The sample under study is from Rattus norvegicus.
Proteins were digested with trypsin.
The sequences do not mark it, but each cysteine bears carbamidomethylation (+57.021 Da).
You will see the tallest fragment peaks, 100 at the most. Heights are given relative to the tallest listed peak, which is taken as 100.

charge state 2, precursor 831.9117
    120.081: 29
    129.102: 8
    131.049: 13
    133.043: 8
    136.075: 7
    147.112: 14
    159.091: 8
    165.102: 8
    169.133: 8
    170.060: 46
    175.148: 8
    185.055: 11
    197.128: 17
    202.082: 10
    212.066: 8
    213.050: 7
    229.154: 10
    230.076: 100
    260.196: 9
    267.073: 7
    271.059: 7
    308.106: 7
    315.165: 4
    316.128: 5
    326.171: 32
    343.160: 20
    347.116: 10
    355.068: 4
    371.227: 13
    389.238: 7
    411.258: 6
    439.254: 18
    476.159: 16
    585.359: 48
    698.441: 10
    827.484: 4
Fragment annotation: [(147.112, "y(1)"), (260.196, "y(2)"), (389.238, "y(3)"), (585.359, "y(5)"), (698.441, "y(6)"), (827.484, "y(7)"), (230.076, "b(2)"), (343.160, "b(3)"), (129.102, "y(1)-H2O"), (371.227, "y(3)-H2O"), (212.066, "b(2)-H2O"), (213.050, "b(2)-NH3"), (202.082, "a(2)"), (315.165, "a(3)"), (169.133, "int. PV-CO"), (197.128, "int. PV"), (308.106, "int. FC"), (316.128, "int. WE"), (326.171, "int. PVE"), (347.116, "int. CW"), (439.254, "int. EIPV"), (476.159, "int. CWE"), (120.081, "imm(F)"), (133.043, "imm(C(cam))"), (159.091, "imm(W)")]
Best hit: DNLFCWEIPVEIK
ID confidence: secure, 99%
Next best: -
Formula: C77H115N17O22S; Monoisotopic mass: 1661.8123 Da; Error: -2.1 ppm; Cleavages seen: 8 of 12; Protein's organism: Rattus norvegicus; Residues whose order the peaks leave open: D1-N2, F4-W6, P9-V10